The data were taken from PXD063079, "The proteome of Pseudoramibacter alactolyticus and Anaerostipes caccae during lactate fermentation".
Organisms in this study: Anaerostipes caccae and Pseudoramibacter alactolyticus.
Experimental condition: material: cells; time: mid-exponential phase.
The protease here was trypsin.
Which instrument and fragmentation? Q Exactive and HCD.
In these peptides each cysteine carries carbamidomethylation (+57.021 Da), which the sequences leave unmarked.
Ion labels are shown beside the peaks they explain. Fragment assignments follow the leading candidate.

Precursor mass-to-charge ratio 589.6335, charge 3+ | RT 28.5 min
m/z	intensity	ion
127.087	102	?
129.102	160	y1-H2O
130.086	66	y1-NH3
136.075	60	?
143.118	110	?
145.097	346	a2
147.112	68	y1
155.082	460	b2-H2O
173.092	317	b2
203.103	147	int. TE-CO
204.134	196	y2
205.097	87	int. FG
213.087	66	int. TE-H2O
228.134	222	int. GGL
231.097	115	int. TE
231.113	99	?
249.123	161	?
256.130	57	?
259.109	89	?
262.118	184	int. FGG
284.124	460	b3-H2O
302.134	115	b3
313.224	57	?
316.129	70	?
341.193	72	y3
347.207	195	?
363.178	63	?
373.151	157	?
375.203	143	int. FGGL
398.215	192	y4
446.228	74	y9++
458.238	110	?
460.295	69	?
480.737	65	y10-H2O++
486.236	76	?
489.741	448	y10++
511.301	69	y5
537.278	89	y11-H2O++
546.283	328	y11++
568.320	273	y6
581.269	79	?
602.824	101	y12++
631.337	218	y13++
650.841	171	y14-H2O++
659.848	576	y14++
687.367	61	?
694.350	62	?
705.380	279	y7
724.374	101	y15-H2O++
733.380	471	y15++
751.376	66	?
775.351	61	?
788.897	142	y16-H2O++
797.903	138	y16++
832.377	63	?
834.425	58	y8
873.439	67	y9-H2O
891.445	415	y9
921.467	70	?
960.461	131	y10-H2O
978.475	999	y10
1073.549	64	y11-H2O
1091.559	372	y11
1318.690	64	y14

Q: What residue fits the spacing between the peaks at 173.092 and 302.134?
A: Taking the difference yields 129.042, in agreement with glutamate (E), residue mass 129.043.

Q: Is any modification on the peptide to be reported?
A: None to report.

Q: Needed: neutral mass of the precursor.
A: It comes to 1765.879 Da, via (m/z − 1.00728) × 3.

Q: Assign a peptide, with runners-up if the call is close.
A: ATEFGGLISGEHGIGHGK
Estimated probability: 99%

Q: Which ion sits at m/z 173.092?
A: The signal at m/z 173.092 corresponds to b2, namely the first 2 residues (AT), charge 1+.